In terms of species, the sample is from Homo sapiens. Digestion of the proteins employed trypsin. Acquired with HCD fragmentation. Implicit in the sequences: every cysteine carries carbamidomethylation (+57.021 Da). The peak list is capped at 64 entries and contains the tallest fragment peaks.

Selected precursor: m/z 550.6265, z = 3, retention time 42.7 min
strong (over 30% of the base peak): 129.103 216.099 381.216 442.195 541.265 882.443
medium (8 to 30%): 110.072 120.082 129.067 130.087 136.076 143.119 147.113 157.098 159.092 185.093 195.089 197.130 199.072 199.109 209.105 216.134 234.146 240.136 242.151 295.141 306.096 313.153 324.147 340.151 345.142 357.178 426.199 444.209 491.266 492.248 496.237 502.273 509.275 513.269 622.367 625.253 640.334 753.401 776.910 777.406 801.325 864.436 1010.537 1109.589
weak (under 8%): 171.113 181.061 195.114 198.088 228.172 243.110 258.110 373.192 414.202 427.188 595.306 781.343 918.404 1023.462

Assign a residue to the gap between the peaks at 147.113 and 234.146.
Gap of 87.033 observed, consistent with residue mass 87.032 for serine (S).

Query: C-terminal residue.
It is lysine (K).

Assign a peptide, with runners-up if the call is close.
PSQEVVKEMIQFSK (0.99)

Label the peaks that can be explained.
- 129.103: y1-H2O
- 882.443: y7
- 216.099: SQ internal
- 381.216: y3
- 541.265: b5
- 442.195: b4
- 753.401: y6
- 130.087: y1-NH3
- 234.146: y2
- 1010.537: y8
- 120.082: immonium F
- 157.098: a2
- 147.113: y1
- 509.275: y4
- 492.248: y4-NH3
- 345.142: SQE internal
- 242.151: IQ internal
- 295.141: b3-H2O
- 185.093: b2
- 216.134: y2-H2O
- 444.209: SQEV internal
- 640.334: b6
- 491.266: y4-H2O
- 864.436: y7-H2O
- 313.153: b3
- 777.406: y13(2+) iso1
- 502.273: KEMI internal
- 357.178: QEV internal
- 513.269: a5
- 776.910: y13(2+)
- 228.172: VK internal
- 258.110: QE internal
- 198.088: SQ-H2O internal
- 414.202: a4
- 373.192: MIQ internal

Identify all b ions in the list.
b2, b3, b4, b5 and b6.

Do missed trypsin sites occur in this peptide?
1 missed, following K7.

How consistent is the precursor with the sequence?
A theoretical m/z of 550.6238 puts the error at +5.0 ppm.